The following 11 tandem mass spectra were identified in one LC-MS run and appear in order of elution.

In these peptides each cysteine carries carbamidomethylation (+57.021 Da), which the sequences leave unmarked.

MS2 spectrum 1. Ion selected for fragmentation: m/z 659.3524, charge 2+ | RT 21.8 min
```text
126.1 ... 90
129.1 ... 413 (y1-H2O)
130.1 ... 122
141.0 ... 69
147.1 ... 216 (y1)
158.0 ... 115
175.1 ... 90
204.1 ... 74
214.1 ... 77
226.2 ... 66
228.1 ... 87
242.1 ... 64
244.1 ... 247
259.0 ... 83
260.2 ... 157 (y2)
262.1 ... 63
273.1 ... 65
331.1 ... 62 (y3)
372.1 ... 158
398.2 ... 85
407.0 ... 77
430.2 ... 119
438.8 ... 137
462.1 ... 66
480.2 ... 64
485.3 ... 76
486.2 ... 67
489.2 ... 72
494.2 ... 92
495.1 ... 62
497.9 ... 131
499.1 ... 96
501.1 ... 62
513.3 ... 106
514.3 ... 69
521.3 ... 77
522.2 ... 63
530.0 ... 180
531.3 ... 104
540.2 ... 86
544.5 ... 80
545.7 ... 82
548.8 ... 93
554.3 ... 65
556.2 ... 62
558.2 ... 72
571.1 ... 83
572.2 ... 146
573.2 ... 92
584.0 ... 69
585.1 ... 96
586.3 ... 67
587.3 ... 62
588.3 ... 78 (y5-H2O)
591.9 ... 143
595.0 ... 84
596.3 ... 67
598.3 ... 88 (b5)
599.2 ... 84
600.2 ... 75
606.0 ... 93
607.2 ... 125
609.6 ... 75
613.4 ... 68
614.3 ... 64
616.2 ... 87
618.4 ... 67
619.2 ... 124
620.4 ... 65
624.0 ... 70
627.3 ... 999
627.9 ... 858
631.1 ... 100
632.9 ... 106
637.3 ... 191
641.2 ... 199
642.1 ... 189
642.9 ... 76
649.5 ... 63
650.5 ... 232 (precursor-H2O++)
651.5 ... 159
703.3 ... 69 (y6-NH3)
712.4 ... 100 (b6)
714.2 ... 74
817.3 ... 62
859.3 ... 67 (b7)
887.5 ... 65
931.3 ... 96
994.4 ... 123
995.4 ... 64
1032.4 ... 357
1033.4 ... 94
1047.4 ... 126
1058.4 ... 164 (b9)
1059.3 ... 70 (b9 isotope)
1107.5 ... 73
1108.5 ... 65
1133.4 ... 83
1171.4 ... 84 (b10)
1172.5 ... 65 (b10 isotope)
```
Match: LRNDVNM(+15.99)QALK, probable
Formula: C54H96N18O18S
Mass error: +2.4 ppm
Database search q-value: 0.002

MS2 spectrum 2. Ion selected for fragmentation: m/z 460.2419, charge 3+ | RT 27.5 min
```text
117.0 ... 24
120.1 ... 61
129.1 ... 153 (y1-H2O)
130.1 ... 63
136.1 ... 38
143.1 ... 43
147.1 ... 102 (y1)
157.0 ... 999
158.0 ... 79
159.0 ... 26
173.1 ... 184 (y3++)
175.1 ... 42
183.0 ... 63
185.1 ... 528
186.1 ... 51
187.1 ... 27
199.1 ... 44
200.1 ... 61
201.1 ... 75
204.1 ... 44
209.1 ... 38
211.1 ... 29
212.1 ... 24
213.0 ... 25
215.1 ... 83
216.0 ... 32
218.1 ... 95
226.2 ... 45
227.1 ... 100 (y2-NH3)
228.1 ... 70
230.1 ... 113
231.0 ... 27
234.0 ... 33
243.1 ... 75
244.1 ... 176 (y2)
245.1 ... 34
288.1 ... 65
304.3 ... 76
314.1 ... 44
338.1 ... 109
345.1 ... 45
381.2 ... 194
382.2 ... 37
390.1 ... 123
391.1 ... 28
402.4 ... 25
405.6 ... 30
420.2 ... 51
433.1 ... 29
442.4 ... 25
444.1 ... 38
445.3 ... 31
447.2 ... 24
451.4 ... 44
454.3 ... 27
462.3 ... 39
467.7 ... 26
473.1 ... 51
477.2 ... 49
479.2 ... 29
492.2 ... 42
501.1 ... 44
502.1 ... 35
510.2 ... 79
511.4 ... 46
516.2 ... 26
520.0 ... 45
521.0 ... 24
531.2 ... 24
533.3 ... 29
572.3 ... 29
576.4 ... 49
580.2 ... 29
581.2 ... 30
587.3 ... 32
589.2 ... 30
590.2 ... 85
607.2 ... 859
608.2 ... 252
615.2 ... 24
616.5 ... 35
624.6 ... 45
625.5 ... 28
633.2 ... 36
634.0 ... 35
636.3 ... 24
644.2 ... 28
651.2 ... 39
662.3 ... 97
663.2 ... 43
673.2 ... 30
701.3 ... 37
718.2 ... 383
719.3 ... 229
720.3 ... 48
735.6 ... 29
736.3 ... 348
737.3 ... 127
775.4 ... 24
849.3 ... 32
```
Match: LNLNNHNDVTPK, probable
Formula: C58H95N19O20
Mass error: +2.7 ppm
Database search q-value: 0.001

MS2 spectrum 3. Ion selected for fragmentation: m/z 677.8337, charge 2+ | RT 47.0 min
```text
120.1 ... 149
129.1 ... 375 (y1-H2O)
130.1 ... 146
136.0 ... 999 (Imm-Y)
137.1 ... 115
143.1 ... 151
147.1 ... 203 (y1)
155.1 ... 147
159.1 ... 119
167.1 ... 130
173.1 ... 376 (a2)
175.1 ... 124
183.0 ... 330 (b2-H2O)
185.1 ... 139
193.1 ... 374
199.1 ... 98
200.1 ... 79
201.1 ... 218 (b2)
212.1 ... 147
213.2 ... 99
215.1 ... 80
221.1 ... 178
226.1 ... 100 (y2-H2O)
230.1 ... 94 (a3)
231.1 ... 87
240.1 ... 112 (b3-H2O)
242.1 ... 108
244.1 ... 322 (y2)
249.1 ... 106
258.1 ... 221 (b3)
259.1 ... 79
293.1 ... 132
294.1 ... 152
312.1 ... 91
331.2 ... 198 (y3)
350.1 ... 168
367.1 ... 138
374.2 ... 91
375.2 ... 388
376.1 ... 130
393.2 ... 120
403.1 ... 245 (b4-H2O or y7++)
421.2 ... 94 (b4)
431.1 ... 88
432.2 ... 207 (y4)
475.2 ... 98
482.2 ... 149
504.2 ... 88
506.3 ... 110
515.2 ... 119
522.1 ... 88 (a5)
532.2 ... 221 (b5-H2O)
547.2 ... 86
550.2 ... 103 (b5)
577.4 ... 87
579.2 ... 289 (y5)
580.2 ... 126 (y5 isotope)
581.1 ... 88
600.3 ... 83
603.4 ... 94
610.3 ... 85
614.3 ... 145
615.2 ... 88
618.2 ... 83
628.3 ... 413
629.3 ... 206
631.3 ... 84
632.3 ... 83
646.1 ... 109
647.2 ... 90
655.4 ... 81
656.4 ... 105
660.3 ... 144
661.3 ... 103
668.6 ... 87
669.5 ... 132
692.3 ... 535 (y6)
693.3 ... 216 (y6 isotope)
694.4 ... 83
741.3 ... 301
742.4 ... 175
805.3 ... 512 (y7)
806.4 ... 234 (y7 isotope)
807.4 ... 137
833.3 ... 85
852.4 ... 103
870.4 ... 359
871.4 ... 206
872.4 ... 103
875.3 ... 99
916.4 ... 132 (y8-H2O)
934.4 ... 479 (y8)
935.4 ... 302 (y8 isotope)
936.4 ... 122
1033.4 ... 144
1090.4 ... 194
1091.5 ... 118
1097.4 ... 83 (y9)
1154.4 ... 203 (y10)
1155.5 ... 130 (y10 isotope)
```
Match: EAGYEIIM(+15.99)TSPK, confident
Formula: C59H95N13O21S
Mass error: +3.1 ppm
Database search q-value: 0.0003

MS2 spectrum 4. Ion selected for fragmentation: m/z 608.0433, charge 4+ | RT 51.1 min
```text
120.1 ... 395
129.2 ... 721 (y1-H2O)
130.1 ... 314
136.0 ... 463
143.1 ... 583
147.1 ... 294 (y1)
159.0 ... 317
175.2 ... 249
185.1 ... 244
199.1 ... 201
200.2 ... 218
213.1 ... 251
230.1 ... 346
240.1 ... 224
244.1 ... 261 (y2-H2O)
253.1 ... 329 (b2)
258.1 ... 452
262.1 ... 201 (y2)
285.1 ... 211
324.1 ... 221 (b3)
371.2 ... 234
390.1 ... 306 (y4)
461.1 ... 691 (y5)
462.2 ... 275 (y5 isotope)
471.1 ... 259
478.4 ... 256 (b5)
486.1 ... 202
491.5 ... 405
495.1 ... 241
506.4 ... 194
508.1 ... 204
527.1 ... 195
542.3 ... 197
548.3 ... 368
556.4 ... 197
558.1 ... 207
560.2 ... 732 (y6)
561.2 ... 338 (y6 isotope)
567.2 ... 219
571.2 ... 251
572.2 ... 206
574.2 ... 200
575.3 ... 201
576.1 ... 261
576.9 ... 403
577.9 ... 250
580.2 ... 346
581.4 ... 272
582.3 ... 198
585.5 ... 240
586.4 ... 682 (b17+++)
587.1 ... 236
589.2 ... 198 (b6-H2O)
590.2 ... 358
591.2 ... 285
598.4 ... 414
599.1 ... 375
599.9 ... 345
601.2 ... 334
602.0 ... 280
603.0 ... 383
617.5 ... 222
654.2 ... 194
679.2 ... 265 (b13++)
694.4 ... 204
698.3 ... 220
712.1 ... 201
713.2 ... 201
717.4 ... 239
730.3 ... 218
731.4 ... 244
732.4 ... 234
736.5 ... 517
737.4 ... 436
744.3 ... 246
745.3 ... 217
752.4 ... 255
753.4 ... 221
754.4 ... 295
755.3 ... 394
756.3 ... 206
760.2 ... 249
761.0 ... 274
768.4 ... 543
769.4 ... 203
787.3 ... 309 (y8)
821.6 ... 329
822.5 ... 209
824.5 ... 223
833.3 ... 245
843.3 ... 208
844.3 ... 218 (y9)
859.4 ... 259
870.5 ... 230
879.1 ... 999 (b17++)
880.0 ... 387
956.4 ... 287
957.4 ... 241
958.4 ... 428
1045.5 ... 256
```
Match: DHAGPEDADRHVGDLGNIVAGADK, confident
Formula: C100H157N33O38
Mass error: +3.0 ppm
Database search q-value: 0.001

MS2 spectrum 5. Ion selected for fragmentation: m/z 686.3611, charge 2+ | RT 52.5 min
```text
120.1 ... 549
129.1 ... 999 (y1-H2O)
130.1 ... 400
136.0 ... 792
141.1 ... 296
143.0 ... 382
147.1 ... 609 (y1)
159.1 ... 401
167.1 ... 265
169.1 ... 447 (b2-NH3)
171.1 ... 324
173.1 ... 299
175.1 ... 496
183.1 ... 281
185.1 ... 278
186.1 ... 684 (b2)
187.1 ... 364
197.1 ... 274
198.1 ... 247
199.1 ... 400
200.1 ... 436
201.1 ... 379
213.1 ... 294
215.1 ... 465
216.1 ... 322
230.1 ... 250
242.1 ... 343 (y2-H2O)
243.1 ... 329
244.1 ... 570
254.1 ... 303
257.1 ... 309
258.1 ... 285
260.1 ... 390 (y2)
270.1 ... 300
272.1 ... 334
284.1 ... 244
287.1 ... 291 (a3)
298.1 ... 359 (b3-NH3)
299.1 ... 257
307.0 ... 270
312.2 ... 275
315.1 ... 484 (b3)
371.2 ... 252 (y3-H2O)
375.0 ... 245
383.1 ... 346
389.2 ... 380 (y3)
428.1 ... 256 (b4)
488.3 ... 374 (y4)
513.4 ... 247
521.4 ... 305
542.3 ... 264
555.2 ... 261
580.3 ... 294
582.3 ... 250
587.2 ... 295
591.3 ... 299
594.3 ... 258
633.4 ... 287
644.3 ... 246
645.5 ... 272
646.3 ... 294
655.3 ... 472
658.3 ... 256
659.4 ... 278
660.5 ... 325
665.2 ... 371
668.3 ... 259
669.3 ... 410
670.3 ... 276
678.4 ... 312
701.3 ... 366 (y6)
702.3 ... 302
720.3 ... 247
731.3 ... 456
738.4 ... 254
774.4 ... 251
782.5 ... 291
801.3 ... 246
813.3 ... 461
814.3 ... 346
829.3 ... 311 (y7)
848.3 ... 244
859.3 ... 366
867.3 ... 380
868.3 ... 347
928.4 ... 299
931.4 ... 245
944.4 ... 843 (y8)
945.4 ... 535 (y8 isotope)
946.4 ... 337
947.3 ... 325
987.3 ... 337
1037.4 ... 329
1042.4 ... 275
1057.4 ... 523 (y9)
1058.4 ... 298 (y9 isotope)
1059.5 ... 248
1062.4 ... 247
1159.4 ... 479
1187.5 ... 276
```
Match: ANELDQNVVELK, confident
Formula: C58H98N16O22
Mass error: +2.5 ppm
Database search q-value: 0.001

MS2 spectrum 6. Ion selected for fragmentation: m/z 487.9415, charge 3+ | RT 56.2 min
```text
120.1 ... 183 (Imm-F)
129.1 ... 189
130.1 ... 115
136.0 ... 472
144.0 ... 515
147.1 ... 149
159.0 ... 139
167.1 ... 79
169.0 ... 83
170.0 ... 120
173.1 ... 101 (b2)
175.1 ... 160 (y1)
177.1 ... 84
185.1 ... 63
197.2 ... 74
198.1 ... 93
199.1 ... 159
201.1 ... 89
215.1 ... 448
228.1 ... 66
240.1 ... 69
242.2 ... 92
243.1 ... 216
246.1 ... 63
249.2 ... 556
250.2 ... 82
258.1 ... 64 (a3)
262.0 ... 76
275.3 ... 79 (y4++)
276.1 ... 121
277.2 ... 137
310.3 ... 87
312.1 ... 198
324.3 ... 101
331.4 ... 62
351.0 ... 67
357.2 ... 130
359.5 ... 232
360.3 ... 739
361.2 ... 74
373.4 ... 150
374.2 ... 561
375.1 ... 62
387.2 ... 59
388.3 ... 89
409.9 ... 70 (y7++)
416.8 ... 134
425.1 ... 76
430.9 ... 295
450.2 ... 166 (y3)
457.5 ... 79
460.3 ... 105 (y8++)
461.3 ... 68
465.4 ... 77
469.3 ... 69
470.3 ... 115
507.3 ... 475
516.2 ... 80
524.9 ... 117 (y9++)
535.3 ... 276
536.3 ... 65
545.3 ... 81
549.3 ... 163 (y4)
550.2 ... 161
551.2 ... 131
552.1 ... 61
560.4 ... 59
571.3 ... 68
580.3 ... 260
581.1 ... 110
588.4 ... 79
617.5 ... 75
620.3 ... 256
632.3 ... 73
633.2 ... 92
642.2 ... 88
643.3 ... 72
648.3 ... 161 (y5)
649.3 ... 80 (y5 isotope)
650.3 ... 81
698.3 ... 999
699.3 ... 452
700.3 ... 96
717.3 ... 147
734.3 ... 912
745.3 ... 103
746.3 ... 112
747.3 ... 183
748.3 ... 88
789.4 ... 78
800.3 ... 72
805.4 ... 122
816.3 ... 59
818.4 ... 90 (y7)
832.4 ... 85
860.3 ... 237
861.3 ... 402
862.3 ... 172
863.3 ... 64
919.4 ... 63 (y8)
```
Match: GDLQETGLVVFKR, probable
Formula: C65H108N18O20
Mass error: +2.7 ppm
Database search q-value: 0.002

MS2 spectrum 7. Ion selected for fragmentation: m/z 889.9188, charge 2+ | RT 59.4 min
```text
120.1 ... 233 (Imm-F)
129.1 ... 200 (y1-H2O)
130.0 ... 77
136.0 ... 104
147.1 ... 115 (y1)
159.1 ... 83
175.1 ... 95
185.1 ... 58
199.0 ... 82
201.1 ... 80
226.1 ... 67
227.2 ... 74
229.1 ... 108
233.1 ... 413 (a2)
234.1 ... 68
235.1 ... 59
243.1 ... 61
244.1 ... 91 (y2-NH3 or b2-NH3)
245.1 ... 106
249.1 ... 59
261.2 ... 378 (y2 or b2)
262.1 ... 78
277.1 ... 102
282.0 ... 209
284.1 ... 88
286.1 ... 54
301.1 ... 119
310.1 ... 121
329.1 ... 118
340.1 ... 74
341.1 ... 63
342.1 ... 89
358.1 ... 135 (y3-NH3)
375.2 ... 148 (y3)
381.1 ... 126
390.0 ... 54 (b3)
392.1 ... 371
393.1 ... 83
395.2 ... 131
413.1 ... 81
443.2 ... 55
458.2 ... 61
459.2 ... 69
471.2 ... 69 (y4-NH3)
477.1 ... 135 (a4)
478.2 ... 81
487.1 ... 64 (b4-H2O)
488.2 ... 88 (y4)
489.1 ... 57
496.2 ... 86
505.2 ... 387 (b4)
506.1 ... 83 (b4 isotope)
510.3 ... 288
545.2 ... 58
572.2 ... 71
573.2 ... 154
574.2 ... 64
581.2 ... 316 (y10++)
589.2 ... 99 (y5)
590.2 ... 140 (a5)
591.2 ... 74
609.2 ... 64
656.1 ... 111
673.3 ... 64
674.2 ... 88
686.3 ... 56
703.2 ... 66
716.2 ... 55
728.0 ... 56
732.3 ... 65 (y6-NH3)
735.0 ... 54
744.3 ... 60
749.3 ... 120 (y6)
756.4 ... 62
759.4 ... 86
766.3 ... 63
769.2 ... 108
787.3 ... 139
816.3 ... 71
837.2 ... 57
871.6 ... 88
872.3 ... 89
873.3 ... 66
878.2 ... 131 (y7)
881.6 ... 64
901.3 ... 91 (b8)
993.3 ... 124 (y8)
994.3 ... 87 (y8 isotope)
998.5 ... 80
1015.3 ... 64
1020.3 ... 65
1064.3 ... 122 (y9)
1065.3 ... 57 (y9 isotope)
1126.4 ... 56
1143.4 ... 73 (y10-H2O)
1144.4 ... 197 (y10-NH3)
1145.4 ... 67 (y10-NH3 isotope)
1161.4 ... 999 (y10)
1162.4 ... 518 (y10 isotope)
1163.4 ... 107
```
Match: IFEDLPADECTINNK, confident
Formula: C76H119N19O28S
Mass error: +2.1 ppm
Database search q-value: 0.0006

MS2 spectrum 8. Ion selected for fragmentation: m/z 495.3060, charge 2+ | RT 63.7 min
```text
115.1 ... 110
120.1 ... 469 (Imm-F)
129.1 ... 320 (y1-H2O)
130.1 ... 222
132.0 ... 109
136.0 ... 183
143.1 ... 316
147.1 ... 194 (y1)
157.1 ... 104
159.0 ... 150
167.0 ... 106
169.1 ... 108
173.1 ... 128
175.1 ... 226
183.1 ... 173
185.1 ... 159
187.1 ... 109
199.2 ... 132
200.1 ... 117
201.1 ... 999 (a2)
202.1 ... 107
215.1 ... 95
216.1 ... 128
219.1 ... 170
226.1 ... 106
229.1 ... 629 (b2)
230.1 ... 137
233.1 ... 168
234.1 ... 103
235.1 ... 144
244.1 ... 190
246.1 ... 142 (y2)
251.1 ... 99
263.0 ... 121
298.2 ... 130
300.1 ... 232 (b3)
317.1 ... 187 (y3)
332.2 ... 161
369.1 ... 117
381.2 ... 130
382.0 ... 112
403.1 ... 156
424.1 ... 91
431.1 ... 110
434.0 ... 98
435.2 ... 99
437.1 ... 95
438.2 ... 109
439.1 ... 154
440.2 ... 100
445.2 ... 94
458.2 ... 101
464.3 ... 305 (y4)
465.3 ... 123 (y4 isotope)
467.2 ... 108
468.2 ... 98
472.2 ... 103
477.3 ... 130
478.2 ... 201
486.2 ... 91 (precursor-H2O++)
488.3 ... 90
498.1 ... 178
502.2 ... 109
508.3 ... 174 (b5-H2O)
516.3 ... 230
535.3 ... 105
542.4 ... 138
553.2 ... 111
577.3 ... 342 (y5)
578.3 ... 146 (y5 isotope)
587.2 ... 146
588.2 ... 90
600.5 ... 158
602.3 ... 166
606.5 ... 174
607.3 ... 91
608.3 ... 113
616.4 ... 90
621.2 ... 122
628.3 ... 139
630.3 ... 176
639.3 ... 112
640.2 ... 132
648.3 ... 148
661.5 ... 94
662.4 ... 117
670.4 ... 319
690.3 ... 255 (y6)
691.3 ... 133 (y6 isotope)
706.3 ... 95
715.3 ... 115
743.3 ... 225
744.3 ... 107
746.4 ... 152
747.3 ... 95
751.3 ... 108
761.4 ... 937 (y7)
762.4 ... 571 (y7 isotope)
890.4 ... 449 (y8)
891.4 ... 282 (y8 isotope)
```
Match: VEAILFAVK, confident
Formula: C48H80N10O12
Mass error: +1.7 ppm
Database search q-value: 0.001

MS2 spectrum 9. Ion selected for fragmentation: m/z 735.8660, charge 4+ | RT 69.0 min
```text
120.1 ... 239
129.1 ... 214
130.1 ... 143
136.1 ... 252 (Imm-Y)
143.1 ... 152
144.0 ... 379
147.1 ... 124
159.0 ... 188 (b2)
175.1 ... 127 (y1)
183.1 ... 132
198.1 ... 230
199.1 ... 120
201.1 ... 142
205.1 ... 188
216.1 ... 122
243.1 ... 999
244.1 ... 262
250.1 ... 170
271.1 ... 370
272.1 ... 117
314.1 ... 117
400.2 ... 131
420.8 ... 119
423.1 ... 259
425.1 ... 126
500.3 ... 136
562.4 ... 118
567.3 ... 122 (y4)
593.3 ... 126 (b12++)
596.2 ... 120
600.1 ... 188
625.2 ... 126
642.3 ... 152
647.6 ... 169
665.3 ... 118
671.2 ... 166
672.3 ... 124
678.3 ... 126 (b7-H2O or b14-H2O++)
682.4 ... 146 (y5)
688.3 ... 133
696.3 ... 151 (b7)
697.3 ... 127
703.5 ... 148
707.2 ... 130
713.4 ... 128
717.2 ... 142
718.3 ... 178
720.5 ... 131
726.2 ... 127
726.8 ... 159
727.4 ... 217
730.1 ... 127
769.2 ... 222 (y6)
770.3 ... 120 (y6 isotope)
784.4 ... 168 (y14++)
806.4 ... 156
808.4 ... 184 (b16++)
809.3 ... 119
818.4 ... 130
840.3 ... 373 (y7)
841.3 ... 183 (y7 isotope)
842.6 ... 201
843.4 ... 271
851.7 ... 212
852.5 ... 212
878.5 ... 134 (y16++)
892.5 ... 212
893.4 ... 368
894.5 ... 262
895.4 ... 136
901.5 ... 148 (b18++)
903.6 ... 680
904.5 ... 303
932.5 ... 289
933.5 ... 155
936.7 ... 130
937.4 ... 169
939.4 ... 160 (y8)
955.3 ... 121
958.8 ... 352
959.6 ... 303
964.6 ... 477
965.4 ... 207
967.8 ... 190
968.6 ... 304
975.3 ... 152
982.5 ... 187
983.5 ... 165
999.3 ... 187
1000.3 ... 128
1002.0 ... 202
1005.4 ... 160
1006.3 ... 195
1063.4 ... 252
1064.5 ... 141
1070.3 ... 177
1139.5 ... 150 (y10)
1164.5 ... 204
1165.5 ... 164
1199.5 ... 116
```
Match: SASSEHPAAHPLSTLESVAEVASDYTKR, confident
Formula: C125H198N36O46
Mass error: +3.0 ppm
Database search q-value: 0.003

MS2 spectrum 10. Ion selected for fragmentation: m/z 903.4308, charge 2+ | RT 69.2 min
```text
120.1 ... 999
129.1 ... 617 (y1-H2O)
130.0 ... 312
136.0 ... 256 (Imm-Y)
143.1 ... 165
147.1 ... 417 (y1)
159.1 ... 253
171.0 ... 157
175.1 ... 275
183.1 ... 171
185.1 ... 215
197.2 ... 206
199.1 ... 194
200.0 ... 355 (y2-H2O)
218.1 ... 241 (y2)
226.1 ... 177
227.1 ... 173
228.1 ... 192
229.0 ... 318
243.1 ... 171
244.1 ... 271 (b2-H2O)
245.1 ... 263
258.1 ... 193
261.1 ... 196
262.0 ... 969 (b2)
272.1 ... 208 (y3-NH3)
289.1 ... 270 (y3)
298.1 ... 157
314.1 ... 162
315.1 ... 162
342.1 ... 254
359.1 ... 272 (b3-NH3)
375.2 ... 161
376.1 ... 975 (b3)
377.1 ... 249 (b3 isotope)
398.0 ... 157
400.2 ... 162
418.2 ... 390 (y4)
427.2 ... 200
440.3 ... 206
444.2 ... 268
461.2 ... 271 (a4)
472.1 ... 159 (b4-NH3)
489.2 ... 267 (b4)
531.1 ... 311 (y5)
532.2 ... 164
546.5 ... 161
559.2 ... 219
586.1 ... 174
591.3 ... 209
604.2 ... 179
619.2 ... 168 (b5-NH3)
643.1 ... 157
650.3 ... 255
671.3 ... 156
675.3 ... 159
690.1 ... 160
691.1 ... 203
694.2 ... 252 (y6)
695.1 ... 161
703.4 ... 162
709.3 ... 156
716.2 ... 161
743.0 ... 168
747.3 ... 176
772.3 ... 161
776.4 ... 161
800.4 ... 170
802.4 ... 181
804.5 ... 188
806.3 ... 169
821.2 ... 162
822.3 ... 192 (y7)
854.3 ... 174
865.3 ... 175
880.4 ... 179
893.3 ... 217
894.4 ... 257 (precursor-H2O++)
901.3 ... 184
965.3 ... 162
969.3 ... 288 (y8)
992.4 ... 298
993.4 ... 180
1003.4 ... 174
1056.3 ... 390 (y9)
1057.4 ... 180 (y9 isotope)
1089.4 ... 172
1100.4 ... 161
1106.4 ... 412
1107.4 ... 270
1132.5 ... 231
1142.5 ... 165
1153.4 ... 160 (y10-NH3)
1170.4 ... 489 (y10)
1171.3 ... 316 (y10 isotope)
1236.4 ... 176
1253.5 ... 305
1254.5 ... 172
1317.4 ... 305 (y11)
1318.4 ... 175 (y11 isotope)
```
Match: FNNLFNSM(+15.99)QYLEAAK, confident
Formula: C81H120N20O25S
Mass error: +0.9 ppm
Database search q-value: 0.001

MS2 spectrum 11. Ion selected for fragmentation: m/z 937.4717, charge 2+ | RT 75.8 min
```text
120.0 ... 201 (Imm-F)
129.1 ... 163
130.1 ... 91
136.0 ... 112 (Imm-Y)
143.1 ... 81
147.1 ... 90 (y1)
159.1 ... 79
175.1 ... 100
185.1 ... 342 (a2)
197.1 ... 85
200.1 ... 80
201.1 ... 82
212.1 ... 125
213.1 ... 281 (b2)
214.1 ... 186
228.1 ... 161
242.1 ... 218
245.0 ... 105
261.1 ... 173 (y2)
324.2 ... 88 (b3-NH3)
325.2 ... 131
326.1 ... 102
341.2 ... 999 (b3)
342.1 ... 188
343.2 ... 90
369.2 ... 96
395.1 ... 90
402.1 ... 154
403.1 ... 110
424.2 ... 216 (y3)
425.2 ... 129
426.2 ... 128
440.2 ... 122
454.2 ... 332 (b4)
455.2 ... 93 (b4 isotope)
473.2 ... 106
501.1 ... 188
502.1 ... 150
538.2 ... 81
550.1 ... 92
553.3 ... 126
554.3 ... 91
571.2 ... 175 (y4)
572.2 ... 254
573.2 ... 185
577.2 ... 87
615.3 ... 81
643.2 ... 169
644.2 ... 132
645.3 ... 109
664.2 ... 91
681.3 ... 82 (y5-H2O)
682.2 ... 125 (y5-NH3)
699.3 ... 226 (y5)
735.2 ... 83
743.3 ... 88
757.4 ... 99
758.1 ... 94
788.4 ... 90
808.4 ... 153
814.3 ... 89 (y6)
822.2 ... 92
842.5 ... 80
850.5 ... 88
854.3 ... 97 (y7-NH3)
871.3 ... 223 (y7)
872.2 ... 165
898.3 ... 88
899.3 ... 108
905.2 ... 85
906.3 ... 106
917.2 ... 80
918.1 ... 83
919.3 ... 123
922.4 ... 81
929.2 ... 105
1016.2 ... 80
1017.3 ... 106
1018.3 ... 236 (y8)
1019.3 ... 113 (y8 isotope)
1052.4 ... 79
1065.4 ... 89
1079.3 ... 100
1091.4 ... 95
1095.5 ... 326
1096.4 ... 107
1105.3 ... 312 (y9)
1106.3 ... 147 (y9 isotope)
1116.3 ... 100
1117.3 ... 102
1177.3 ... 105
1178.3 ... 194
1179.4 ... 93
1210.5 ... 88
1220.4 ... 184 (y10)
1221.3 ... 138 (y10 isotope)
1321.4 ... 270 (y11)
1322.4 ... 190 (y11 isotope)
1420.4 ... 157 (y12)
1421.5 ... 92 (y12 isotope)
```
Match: IVQLVTDSFGDQFYNK, confident
Formula: C86H128N20O27
Mass error: +1.6 ppm
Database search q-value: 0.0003

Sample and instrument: Species of origin: Exaiptasia diaphana. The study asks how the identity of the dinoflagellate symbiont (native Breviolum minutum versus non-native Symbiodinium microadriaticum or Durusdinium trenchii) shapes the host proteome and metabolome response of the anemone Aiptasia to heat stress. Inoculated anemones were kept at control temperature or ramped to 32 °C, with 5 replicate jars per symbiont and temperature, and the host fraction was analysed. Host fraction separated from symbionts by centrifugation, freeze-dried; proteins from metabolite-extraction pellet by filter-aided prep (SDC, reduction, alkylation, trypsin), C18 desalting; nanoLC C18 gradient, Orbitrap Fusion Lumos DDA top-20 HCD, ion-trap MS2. Sample conditions: material: host tissue fraction (symbionts removed). Proteolysis was carried out with trypsin. Tandem mass spectra were obtained on Orbitrap Fusion Lumos by means of HCD fragmentation. Expect fragment mass errors of up to 0.5 m/z.